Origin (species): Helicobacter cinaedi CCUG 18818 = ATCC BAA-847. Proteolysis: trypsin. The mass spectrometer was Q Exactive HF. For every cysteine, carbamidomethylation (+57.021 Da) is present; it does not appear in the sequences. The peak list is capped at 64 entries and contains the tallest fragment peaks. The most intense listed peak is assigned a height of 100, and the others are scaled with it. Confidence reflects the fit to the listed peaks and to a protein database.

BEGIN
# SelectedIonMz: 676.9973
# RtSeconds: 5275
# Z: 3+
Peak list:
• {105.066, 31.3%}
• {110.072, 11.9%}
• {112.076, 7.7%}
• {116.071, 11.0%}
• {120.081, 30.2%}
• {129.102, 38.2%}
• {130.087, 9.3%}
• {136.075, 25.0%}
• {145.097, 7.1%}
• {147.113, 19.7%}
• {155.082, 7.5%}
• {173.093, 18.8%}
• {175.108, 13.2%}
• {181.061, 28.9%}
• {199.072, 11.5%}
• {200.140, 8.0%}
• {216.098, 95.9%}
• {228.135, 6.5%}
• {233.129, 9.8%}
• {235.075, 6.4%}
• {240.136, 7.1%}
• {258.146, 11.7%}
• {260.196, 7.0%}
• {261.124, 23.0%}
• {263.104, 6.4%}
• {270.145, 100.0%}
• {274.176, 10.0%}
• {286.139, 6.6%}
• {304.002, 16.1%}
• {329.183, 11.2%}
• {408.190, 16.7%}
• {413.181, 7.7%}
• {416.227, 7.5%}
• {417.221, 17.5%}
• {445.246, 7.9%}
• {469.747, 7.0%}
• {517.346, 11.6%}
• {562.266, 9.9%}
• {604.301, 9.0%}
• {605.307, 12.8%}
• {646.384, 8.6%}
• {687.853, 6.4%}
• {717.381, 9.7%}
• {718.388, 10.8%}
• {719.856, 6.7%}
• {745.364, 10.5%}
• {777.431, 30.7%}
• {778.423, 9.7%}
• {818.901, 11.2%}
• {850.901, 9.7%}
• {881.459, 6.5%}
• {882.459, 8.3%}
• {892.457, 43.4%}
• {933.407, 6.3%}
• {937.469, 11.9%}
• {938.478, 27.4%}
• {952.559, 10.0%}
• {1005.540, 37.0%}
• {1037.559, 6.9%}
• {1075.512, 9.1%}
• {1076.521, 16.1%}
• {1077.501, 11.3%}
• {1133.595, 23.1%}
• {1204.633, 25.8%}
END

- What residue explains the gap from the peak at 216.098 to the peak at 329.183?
  The difference is 113.085, which corresponds to leucine or isoleucine (L/I), residue mass 113.084.

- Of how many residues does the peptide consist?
  17 residues in total.

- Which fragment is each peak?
  147.113 is y1, 517.346 is y4, 646.384 is y5, 777.431 is y6, 892.457 is y7, 1005.540 is y8, 1133.595 is y9, 1204.633 is y10, 719.856 is y12++, 850.901 is y14++, 216.098 is b2, 329.183 is b3, 129.102 is y1-H2O, 130.087 is y1-NH3, 200.140 is y3-NH3++, 687.853 is y12-CH4SO++, 818.901 is y14-CH4SO++, 199.072 is b2-NH3, 120.081 is immonium F

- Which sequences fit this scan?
  * SQIFDSM(ox)AQIDMETLRK (confident)